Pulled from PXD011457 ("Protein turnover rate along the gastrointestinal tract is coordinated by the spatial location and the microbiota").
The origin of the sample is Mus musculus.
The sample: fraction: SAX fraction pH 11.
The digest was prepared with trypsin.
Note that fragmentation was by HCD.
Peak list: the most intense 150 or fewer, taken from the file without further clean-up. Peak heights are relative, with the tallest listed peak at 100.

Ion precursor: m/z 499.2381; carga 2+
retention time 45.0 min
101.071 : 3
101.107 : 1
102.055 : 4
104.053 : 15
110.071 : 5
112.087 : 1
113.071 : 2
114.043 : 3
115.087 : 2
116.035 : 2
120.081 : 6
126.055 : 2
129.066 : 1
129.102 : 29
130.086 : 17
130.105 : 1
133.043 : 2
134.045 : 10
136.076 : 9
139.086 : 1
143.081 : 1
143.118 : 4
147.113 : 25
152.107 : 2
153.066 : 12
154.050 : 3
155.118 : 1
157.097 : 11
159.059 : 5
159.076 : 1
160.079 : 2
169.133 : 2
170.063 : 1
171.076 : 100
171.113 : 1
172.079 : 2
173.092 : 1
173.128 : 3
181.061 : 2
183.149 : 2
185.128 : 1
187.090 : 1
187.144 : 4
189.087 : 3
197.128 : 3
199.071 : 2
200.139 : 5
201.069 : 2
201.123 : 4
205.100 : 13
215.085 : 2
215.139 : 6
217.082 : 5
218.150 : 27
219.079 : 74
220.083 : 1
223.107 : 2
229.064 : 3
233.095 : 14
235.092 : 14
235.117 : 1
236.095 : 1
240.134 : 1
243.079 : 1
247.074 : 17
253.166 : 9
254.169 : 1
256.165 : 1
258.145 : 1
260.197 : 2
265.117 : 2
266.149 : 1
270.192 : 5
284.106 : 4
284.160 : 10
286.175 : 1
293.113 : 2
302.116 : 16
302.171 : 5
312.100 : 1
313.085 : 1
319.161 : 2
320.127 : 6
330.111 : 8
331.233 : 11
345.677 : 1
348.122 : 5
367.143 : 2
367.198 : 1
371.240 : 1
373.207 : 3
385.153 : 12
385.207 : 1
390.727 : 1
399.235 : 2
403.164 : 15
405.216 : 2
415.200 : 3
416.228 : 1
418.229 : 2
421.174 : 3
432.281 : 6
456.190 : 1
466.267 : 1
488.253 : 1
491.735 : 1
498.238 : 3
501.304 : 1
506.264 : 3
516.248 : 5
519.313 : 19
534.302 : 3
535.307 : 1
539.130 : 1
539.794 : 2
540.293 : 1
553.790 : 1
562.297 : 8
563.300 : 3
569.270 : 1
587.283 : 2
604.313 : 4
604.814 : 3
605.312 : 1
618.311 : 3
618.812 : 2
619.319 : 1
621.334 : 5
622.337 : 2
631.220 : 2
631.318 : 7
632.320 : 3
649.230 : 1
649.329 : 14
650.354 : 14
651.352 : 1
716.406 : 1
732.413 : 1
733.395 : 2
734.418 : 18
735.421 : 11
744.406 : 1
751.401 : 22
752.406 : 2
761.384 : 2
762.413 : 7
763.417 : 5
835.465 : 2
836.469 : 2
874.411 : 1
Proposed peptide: DMTMSTIAK 0.99
Formula: C40H72N10O15S2
Theoretical neutral mass: 996.4620 Da
Intensity explained: 40%
Protein: Tissue alpha-L-fucosidase (Fuca1, Q99LJ1)
Location: 295-303
Protein's organism: Mus musculus
Neutral mass: 996.462 Da
Order not shown by the fragments: D1-M2
Interpreted peaks: 147.113 y1; 218.150 y2; 331.233 y3; 432.281 y4; 519.313 y5; 650.354 y6; 751.401 y7; 247.074 b2; 348.122 b3; 129.102 y1-H2O; 130.086 y1-NH3; 200.139 y2-H2O; 201.123 y2-NH3; 501.304 y5-H2O; 733.395 y7-H2O; 367.198 y7-H2O++; 229.064 b2-H2O; 330.111 b3-H2O; 649.230 b6-H2O; 219.079 a2; 320.127 a3; 284.160 internal STI-H2O; 286.175 internal TIA; 302.171 internal STI; 373.207 internal STIA; 421.174 internal TMST; 101.107 immonium K; 104.053 immonium M; 130.105 y1-H2O isotope; 220.083 a2 isotope; 651.352 y6 isotope; 752.406 y7 isotope